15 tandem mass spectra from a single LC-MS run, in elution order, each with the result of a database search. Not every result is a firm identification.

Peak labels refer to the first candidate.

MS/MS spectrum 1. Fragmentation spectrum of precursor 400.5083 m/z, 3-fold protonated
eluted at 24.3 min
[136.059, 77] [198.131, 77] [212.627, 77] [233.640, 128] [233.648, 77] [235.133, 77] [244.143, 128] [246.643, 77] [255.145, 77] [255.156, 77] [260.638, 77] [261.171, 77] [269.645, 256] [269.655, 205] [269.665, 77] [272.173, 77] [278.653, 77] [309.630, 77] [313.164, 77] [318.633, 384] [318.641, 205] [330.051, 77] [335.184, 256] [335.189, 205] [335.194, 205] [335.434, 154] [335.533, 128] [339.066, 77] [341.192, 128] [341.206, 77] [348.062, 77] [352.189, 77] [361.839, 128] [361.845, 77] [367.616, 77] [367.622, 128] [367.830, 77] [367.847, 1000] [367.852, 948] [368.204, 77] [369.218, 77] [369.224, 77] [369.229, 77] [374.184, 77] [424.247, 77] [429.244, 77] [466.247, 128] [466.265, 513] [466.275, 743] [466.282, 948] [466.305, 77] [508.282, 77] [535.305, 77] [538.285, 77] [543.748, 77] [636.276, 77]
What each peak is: 233.640 (y4++), 235.133 (b4-H3PO4++), 244.143 (b2+), 255.145 (y2-NH3+), 272.173 (y2+), 313.164 (b3-H3PO4+), 318.633 (b5-H3PO4++), 367.622 (b5++), 367.847 (p-H3PO4+++), 369.224 (y3+), 466.275 (y4+), 535.305 (y5-H3PO4+)
Call: RSS(ph)RS(ph)PPPR (60%) or RS(ph)SRS(ph)PPPR (20%)

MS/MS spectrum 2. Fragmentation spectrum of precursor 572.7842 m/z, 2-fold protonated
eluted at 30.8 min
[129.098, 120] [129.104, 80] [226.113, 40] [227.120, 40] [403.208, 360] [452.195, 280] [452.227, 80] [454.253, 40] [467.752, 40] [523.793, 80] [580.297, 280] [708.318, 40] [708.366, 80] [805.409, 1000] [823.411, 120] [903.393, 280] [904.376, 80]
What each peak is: none
Call: no reliable match

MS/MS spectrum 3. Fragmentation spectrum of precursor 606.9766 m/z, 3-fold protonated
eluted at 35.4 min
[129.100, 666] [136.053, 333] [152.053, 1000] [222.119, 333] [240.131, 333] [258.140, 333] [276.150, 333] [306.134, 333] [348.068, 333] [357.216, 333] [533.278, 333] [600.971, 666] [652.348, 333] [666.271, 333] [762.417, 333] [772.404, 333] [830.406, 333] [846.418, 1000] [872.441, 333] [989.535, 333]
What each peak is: none
Call: no confident match

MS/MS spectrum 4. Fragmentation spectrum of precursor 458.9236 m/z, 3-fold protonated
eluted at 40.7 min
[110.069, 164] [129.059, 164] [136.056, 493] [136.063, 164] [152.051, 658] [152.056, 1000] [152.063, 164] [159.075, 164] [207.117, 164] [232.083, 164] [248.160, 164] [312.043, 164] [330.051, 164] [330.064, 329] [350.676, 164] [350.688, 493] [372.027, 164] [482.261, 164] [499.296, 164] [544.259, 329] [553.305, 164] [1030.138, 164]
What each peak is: none
Call: not identified

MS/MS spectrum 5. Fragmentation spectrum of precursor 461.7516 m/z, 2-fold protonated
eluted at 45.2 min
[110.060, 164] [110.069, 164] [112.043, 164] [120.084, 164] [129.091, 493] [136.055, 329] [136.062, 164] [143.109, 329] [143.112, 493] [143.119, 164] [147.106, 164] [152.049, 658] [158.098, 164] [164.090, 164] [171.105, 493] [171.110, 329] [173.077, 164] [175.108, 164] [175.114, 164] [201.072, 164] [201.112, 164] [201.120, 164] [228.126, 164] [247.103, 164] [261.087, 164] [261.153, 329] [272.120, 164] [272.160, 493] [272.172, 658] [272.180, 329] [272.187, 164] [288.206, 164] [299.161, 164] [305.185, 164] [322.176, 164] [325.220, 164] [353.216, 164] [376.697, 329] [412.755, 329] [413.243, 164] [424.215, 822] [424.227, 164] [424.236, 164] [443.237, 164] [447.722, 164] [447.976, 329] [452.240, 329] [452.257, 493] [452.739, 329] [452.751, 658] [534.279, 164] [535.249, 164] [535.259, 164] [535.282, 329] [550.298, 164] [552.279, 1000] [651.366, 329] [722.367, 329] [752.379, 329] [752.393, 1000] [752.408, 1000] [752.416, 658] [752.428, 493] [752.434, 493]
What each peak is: 143.119 (a2+), 171.110 (b2+), 261.153 (y2+), 272.160 (b3+), 353.216 (b4-H2O+), 376.697 (y6++), 424.215 (y3+), 424.236 (y7-H2O++), 452.751 (p-H2O++), 535.249 (y4-NH3+), 552.279 (y4+), 752.393 (y6+)
Call: GLTVQYNK (45%)

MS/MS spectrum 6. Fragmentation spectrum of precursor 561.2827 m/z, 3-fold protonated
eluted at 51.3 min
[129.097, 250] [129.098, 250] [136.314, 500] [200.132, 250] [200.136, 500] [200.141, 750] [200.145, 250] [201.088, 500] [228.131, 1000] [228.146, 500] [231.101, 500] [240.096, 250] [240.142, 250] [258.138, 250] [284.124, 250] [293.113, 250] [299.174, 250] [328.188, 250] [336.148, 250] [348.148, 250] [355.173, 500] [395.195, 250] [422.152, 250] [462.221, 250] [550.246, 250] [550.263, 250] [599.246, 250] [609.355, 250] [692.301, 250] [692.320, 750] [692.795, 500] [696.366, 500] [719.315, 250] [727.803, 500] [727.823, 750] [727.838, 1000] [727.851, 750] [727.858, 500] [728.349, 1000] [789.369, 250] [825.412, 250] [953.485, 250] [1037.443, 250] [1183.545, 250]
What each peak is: 200.141 (a2+), 228.131 (b2+), 299.174 (b3+), 692.320 (y11++), 696.366 (y5+), 719.315 (y12-NH3++), 727.838 (y12++), 825.412 (y6+), 1183.545 (y9+)
Call: NLAAETEQEYEKEK (50%)

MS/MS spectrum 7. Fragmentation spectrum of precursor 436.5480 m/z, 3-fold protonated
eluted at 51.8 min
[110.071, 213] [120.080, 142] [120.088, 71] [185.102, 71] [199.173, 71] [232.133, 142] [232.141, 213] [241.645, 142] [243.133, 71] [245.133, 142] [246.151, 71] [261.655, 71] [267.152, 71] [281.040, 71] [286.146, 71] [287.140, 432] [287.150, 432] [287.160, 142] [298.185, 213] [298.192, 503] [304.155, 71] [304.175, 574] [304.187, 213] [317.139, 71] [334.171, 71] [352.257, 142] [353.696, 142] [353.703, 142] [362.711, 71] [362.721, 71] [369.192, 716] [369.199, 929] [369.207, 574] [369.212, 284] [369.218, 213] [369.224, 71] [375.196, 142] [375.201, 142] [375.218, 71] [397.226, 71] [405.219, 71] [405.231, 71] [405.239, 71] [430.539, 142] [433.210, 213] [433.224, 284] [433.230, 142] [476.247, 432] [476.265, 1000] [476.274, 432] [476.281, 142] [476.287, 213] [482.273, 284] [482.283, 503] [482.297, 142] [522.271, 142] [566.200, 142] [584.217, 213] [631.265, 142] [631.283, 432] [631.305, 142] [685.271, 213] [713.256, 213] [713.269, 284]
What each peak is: none
Call: none found

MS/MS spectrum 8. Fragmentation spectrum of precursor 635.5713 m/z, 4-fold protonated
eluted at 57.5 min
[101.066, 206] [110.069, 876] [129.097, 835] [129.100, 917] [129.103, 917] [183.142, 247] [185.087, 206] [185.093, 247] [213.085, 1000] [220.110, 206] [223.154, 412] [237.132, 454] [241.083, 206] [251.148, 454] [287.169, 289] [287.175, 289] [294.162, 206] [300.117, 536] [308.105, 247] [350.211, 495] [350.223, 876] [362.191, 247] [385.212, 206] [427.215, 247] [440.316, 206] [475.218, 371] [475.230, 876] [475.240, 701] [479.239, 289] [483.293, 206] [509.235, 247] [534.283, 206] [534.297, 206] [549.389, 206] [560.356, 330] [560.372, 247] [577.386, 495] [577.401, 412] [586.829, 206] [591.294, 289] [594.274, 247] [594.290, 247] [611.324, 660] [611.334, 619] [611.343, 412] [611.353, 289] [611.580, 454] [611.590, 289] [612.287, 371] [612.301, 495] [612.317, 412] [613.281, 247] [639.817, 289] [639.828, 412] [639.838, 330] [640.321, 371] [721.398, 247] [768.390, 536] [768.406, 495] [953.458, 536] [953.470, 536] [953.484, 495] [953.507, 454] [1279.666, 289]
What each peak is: none
Call: no reliable match

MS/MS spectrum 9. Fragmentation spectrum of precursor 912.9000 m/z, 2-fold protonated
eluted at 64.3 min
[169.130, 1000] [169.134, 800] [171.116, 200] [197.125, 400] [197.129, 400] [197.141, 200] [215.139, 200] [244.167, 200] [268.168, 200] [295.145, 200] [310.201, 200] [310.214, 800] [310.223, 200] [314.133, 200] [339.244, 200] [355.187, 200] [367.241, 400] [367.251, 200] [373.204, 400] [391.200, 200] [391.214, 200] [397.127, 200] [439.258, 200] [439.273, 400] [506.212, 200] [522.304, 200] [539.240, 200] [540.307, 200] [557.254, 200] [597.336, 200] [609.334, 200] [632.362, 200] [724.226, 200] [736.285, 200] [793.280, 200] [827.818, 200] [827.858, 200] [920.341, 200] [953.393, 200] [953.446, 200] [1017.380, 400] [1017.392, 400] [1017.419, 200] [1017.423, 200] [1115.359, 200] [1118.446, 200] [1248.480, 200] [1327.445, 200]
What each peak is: 171.116 (b2+), 244.167 (y2+), 268.168 (b3+), 391.200 (y3+), 736.285 (y6+), 827.818 (y14++), 920.341 (y8-H3PO4+), 1017.380 (y9-H3PO4+), 1115.359 (y9+), 1118.446 (y10-H3PO4+), 1327.445 (y11-H2O+)
Call: GIPVIETPDS(ph)DDDM(ox)PK (90%)

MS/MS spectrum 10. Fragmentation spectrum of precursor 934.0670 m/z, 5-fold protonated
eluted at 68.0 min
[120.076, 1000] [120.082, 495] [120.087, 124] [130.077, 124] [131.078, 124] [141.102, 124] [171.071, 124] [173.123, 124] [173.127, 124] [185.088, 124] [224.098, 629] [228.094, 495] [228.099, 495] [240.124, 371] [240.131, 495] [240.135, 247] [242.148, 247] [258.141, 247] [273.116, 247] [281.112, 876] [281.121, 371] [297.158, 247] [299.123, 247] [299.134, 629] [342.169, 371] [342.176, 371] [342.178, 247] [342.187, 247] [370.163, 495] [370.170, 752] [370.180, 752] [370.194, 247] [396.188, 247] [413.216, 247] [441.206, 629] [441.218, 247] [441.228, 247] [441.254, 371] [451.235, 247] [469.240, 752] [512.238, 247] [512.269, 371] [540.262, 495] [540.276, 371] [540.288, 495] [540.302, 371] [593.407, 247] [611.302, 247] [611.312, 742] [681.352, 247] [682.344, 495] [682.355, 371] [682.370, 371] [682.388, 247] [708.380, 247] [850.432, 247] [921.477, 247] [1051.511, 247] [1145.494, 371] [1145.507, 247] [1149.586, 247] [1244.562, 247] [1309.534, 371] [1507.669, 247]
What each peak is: none
Call: unknown

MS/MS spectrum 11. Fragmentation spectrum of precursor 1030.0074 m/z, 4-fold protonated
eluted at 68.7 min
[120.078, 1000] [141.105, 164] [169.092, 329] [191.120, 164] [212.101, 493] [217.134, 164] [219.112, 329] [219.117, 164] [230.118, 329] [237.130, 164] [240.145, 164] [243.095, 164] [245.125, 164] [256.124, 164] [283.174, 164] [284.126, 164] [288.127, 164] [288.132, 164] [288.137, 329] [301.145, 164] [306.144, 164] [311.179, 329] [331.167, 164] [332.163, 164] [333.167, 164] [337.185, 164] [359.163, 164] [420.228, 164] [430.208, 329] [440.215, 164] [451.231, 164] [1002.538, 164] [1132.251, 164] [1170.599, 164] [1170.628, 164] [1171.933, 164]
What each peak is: none
Call: unidentified

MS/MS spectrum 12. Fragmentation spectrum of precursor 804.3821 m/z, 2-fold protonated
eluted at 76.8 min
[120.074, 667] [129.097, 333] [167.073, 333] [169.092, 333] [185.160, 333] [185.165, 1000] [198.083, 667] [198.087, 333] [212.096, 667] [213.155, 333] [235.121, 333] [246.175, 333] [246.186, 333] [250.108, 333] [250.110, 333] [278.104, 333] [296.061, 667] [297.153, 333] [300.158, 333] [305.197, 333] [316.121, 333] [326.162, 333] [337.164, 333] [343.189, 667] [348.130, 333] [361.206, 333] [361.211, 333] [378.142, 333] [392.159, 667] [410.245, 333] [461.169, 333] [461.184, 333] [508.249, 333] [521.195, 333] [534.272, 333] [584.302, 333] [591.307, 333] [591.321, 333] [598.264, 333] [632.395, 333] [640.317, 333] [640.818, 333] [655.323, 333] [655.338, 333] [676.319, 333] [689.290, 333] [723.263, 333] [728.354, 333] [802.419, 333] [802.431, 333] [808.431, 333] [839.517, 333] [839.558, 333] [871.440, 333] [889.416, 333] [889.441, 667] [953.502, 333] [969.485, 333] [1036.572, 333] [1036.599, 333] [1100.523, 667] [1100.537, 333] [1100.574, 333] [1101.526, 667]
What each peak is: 185.165 (a2+), 246.186 (y2+), 361.206 (y3+), 410.245 (b4-H3PO4+), 508.249 (y4+), 591.321 (y5-CH4SO+), 655.323 (y5+), 689.290 (y11-H2O++), 889.416 (y7+), 1100.523 (y9+), 1101.526 (y9+ 13C)
Call: LVQS(ph)PNSFFM(ox)DVK (60%)

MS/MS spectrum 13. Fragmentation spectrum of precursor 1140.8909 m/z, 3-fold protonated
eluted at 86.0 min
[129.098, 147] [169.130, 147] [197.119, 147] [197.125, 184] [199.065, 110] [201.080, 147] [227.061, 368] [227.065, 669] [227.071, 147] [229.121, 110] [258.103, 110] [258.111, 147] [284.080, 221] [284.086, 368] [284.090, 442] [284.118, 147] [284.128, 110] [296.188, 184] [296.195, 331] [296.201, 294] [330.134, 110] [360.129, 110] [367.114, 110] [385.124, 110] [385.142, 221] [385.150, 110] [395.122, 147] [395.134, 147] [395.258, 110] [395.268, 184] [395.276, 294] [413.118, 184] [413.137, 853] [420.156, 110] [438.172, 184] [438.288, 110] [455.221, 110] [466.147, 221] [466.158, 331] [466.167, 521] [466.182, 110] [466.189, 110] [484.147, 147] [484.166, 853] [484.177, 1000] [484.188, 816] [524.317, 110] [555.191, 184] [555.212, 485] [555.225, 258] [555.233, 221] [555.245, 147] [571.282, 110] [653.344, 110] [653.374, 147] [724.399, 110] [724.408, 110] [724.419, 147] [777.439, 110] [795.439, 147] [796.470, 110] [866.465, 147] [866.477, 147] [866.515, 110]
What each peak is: none
Call: none found

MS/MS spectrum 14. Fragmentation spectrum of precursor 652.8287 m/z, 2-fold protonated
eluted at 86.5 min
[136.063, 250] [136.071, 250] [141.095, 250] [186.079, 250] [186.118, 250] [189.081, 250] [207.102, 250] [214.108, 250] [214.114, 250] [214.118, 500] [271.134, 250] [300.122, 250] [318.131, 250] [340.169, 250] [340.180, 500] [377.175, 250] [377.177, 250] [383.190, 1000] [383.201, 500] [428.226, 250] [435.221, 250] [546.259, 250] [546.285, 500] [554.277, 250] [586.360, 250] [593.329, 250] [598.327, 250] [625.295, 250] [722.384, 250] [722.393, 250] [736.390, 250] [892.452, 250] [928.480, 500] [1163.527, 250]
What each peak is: none
Call: unassigned

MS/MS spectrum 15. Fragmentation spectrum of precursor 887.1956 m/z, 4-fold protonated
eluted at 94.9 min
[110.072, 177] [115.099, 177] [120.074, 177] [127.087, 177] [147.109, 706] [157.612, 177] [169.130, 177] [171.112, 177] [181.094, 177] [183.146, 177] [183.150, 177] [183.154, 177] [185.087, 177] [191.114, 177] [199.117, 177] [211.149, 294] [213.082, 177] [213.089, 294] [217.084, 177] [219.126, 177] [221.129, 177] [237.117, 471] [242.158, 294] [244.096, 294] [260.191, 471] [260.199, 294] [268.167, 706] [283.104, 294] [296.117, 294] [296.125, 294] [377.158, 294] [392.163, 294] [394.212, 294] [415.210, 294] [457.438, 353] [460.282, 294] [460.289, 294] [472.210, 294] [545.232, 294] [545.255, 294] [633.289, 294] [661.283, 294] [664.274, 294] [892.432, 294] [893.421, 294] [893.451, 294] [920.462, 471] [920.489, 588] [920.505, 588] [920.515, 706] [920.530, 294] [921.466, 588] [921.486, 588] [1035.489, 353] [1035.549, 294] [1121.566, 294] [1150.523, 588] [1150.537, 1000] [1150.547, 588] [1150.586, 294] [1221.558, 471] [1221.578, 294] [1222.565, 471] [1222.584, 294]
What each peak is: none
Call: unidentified

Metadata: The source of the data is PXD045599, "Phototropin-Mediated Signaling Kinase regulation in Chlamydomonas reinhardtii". Sample: Chlamydomonas reinhardtii. Proteins were proteolysed with trypsin. Spectra from TripleTOF 5600.